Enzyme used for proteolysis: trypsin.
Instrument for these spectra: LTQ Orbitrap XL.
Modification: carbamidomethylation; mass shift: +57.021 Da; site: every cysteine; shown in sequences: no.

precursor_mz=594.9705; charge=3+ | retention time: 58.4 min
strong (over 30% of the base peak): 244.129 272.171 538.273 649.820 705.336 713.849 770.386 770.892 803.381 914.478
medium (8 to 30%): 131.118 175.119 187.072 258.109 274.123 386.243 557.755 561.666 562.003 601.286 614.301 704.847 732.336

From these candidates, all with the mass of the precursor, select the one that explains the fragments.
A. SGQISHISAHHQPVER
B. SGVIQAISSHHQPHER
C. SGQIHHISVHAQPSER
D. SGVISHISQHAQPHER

The peptide is SGVIQAISSHHQPHER (B).

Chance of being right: 99%
Peak labels: y1 = 175.119; b3 = 244.129; y4 = 538.273; y9++ = 557.755; y10++ = 614.301; y11++ = 649.820; y12-H2O++ = 704.847; y12-NH3++ = 705.336; y12++ = 713.849; y13++ = 770.386; y13++ 13C = 770.892; y6 = 803.381